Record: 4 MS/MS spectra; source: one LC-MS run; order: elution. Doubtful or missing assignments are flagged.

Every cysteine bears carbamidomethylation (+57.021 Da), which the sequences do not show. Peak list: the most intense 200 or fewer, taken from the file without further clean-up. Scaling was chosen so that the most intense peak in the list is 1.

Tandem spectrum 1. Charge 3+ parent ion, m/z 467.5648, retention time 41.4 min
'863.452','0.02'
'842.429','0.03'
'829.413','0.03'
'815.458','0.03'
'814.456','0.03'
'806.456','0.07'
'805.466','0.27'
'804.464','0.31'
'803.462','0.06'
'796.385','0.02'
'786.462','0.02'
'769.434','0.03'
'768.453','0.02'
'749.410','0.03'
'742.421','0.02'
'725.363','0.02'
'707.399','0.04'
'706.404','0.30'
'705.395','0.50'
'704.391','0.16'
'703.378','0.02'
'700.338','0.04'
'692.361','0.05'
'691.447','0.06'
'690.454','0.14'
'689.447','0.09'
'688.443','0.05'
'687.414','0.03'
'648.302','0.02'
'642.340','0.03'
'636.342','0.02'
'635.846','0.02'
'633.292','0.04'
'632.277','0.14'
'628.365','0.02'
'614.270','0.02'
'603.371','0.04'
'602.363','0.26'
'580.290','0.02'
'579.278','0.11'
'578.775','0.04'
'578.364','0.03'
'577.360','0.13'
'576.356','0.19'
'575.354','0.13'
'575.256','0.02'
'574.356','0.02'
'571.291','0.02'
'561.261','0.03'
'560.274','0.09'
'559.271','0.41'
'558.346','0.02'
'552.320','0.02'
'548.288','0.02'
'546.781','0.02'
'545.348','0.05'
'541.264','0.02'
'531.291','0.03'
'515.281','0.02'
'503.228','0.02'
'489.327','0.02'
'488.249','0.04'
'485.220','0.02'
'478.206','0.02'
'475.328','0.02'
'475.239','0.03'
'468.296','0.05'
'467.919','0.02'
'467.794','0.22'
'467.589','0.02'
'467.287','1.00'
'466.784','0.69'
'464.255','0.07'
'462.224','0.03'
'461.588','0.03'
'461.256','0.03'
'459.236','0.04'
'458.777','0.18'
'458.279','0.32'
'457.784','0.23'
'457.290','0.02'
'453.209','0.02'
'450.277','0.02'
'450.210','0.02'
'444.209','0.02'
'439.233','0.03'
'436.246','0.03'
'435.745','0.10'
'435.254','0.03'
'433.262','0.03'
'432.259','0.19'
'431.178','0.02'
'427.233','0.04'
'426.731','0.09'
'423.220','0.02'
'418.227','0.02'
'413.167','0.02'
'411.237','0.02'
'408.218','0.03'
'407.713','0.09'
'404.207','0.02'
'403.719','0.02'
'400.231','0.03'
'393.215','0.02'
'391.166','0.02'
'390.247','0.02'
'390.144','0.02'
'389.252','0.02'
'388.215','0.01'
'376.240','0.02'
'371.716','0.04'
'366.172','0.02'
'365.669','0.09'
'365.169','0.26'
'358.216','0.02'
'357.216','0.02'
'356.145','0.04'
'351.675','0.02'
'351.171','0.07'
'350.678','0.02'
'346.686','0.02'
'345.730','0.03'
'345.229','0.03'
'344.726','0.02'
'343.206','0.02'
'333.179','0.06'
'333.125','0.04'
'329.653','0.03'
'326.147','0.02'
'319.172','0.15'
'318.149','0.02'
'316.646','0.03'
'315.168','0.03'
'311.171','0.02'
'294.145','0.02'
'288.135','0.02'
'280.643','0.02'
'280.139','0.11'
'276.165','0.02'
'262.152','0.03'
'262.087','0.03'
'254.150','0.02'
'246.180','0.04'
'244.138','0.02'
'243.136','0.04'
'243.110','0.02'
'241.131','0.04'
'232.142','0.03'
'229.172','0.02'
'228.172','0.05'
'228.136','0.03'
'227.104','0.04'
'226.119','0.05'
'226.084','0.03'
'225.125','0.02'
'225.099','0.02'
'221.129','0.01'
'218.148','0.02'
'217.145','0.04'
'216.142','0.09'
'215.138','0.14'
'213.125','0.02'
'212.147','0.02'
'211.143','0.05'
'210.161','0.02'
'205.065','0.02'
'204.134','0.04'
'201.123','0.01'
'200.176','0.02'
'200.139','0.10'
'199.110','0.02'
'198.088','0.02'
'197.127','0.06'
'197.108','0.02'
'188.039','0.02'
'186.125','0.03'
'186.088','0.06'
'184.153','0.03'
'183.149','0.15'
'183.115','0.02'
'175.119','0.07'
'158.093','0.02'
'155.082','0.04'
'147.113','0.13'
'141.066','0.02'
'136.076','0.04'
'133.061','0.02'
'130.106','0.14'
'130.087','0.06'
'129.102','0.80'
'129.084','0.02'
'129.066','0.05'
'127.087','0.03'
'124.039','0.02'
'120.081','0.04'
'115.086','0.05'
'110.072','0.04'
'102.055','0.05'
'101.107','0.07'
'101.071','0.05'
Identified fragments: nothing assigned
Call: no peptide assigned
Part of the spectrum fits: AGGM(ox)GLISGR (2+), giving 129.07 = b2, 175.12 = y1, 186.09 = b3, 232.14 = y2, 319.17 = y3, 333.13 = b4, 390.14 = b5, 432.26 = y4, 503.23 = b6, 602.36 = y6

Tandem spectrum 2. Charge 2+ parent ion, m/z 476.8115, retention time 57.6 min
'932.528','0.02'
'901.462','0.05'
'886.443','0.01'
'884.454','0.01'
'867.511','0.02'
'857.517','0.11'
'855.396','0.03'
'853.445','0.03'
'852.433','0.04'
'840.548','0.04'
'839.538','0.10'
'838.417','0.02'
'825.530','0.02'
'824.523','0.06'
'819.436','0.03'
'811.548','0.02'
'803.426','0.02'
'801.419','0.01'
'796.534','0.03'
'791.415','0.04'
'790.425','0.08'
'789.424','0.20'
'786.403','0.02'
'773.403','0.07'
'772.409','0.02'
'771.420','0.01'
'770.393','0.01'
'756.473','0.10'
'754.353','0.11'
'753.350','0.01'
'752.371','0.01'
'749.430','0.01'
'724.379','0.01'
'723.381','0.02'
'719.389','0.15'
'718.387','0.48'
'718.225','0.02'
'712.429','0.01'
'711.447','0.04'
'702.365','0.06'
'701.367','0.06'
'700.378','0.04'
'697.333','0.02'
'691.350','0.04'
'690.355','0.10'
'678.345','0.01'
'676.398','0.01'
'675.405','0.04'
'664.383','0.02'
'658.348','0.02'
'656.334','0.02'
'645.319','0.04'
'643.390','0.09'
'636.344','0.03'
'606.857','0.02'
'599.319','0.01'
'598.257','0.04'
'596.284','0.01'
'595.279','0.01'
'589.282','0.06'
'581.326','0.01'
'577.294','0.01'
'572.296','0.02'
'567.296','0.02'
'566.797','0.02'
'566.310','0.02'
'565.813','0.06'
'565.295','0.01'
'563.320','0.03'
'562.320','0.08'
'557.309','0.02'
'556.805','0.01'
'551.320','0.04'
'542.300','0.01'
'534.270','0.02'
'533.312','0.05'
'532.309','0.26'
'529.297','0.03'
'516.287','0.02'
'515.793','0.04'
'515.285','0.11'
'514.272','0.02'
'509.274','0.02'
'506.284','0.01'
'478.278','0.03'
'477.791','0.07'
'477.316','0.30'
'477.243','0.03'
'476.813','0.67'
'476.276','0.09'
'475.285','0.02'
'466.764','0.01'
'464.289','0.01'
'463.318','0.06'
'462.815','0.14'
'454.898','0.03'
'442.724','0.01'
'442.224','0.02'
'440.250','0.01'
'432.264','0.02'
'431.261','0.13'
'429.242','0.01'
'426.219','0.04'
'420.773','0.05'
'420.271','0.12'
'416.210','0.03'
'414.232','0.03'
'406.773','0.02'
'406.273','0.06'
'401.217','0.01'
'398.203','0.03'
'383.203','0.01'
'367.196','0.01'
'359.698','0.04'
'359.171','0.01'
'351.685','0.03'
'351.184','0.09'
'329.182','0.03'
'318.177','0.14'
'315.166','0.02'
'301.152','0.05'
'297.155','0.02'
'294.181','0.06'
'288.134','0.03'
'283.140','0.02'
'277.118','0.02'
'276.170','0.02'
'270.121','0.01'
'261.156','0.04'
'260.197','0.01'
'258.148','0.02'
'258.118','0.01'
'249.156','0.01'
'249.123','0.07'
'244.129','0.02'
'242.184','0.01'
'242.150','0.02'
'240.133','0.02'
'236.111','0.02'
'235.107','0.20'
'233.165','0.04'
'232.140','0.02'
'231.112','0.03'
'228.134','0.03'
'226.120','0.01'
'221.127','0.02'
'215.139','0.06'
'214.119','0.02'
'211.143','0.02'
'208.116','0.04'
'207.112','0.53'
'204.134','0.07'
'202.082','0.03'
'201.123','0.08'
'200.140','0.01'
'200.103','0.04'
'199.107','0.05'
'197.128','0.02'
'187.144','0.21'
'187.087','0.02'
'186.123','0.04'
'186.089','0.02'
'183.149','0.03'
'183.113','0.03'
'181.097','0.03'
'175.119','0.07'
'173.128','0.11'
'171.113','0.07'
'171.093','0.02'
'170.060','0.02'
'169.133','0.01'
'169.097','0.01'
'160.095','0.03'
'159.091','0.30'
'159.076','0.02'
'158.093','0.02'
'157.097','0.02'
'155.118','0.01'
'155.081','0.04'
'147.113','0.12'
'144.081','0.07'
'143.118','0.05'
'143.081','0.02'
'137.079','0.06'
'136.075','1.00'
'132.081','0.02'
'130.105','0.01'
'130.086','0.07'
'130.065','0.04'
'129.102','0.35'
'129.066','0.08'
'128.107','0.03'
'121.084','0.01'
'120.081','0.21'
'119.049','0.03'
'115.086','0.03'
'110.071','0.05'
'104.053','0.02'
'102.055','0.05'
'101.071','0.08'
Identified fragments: nothing assigned
Call: not identified
Part of the spectrum fits: TLNSLQALYGHGR (3+), giving 175.12 = y1, 215.14 = b2, 232.14 = y2, 329.18 = b3, 426.22 = y4, 529.30 = b5, 589.28 = y5, 702.37 = y6, 773.40 = y7, 901.46 = y8

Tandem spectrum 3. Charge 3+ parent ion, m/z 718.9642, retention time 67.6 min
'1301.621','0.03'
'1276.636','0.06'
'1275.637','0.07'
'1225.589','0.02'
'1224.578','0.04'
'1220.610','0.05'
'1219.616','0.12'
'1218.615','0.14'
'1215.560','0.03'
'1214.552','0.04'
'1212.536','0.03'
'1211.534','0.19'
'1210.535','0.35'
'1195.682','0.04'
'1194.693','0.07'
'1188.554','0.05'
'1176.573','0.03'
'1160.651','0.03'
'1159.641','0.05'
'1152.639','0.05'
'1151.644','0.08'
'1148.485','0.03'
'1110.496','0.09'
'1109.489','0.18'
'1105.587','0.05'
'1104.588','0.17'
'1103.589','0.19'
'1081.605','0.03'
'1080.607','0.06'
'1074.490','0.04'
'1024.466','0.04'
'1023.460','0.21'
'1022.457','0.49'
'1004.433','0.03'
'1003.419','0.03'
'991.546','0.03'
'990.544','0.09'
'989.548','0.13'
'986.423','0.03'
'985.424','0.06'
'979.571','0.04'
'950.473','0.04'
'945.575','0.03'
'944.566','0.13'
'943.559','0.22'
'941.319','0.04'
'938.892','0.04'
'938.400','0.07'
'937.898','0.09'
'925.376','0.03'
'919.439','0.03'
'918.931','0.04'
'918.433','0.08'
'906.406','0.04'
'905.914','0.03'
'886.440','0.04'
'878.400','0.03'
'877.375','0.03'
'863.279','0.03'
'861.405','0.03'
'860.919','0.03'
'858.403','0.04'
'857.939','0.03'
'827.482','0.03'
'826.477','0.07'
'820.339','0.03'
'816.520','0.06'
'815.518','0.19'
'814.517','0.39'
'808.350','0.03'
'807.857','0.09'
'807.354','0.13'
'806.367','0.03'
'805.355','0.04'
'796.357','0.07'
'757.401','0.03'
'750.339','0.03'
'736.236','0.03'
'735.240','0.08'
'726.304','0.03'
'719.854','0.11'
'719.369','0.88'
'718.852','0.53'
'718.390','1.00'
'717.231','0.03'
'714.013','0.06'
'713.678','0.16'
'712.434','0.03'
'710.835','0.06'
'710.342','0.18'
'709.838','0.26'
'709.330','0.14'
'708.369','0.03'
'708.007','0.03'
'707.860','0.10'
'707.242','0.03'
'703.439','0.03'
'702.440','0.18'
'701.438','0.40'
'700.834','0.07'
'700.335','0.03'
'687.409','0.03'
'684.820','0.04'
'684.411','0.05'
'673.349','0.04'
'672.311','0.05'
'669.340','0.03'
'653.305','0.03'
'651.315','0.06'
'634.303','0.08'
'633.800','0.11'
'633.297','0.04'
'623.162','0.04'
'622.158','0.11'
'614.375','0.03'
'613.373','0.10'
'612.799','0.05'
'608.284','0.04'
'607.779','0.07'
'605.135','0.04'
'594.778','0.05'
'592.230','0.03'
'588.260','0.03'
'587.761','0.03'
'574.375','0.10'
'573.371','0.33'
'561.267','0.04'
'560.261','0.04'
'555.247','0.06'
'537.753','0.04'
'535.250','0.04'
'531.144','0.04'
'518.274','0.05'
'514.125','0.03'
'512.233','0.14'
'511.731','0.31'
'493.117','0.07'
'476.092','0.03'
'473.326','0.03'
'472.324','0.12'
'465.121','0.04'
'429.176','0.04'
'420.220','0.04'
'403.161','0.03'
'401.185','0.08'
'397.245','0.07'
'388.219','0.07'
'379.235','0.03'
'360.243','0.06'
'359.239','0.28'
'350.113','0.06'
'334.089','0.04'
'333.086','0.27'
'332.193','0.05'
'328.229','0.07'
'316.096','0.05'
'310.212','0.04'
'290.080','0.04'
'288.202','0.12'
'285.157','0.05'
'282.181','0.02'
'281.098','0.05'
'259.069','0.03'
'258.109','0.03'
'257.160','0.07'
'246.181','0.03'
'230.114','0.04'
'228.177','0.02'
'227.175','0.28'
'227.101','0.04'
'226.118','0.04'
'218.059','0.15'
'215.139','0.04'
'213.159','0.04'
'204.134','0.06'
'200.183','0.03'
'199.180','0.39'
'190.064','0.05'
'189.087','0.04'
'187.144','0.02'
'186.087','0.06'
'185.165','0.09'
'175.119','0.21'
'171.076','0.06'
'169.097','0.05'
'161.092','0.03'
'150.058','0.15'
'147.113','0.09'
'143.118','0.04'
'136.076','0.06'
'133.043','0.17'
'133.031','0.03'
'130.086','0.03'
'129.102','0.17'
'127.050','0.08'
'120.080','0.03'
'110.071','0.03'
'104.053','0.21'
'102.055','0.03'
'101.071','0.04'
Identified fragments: 150.06 = y1 +M, 281.10 = y2 +M, 858.40 = b7, 1214.55 = b11, 607.78 = b11++, 684.82 = b13++ +PG, 750.34 = b14++ +M, 807.35 = b16++ +GG, 937.90 = b19++ +M(ox)GG, 1003.42 = b20++ +M, 102.06 = E immonium, 104.05 = M immonium, 608.28 = b11++ M+1, 807.86 = b16++ M+1, 938.40 = b19++ M+1, 1215.56 = b11 M+1
Call: KEDKPEMPMGAPGMGGM(ox)GGMM (75%); alternatively KEDKPEMPMGAPGM(ox)GGMGGMM (10%)
Localization is not certain.
Looks chimeric with: CGDCELQTLALR (2+), giving 175.12 = y1, 218.06 = b2, 288.20 = y2, 333.09 = b3, 359.24 = y3, 472.32 = y4, 493.12 = b4, 573.37 = y5, 622.16 = b5, 735.24 = b6, 814.52 = y7, 943.56 = y8, 1103.59 = y9, 1218.62 = y10, 1275.64 = y11

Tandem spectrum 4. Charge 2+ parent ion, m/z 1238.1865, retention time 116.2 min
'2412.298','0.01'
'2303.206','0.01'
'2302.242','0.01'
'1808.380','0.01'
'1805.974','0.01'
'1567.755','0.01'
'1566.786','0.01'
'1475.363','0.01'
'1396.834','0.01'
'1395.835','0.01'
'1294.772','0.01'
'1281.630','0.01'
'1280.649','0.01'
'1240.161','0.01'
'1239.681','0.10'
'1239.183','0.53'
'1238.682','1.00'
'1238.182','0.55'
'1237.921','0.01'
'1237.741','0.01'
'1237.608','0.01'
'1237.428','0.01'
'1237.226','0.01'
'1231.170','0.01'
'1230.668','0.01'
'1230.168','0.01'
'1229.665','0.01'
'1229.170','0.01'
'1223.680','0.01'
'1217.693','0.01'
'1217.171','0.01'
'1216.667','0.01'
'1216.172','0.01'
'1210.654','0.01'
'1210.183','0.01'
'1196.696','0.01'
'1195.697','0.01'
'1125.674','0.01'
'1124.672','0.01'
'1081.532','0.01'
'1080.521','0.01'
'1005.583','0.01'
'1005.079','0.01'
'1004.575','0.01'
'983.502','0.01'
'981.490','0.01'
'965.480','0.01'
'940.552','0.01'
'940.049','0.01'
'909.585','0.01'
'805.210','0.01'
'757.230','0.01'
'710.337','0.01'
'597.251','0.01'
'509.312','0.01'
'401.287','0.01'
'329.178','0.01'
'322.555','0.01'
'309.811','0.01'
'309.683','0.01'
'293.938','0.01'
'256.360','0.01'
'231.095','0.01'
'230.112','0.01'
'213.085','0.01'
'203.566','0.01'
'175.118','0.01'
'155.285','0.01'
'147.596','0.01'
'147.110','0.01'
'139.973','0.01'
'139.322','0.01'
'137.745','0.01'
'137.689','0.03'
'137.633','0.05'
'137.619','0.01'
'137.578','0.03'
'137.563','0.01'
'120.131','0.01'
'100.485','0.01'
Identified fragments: 175.12 = y1 +R, 401.29 = y3 +LL, 909.59 = y8, 1124.67 = y11 +SGA, 1195.70 = y12 +A, 1294.77 = y13 +V, 1395.84 = y14 +T, 940.05 = y18++, 1004.58 = y19++ +E, 597.25 = b5, 710.34 = b6 +I, 1080.52 = b9 +VRD, 1280.65 = b11 +TV, 1566.79 = b15, 981.49 = b19++, 1229.17 = precursor-H2O++, 1229.67 = precursor-NH3++, 1238.18 = precursor++, 940.55 = y18++ M+1, 1005.08 = y19++ M+1, 1005.58 = y19++ M+2, 1081.53 = b9 M+1, 1125.67 = y11 M+1, 1196.70 = y12 M+1, 1230.17 = precursor-NH3++ M+1, 1230.67 = precursor-NH3++ M+2, 1231.17 = precursor-NH3++ M+3, 1238.68 = precursor++ M+1, 1239.18 = precursor++ M+2, 1239.68 = precursor++ M+3, 1396.83 = y14 M+1
Call: (pyro)-QINEEIVRDTVASGAPINAILLR (99%)
Chemical formula: C108H183N31O35; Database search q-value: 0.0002

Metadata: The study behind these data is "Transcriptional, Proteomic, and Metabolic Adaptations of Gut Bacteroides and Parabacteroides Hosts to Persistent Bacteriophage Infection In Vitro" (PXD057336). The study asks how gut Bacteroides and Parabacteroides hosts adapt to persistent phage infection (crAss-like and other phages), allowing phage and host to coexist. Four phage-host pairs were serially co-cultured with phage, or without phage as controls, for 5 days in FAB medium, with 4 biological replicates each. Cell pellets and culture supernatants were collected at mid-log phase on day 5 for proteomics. Proteins were subjected to digestion with trypsin. Instrument: Orbitrap Exploris 480, HCD.